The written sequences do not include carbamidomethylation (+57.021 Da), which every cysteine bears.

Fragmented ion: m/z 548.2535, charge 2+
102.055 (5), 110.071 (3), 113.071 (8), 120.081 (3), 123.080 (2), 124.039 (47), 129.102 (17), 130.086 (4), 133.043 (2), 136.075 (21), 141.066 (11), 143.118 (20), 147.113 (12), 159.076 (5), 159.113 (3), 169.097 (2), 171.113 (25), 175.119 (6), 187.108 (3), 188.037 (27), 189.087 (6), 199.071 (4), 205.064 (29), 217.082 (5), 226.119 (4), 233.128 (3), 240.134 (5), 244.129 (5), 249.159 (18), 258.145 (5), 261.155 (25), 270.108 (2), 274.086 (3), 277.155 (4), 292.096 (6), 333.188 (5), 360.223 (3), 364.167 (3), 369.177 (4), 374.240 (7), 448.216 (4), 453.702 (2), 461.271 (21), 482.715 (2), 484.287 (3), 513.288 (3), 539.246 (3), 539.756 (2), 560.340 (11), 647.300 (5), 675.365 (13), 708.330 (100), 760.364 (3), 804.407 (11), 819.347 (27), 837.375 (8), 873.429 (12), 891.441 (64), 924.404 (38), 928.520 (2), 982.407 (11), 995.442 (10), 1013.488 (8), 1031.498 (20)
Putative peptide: GM(+15.99)SEDVSINK - high
Calculated monoisotopic mass: 1094.4914 Da | Precursor mass error: +1.0 ppm | Neutral mass: 1094.492 Da
Fragment matches: 102.055: imm(E), 129.102: y_1-H2O, 130.086: y_1-NH3, 141.066: b_2-CH4SO, 147.113: y_1, 205.064: b_2, 244.129: y_2-NH3, 261.155: y_2, 274.086: b_3-H2O, 292.096: b_3, 374.240: y_3, 461.271: y_4, 539.246: precursor-H2O++, 560.340: y_5, 675.365: y_6, 804.407: y_7, 873.429: y_8-H2O, 891.441: y_8

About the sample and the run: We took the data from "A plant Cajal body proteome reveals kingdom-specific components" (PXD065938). The sample derives from Nicotiana benthamiana. Conditions of this sample: material: leaf nuclear fractions and isolated Cajal bodies; extract: fluorescence-activated sorted nuclei and particles, crosslink reversed; method: label-free, Orbitrap Exploris 480, top20 HCD; pooled peak list. Protease for the digest: trypsin. The software merged each recognised isotope cluster into one peak at charge 1.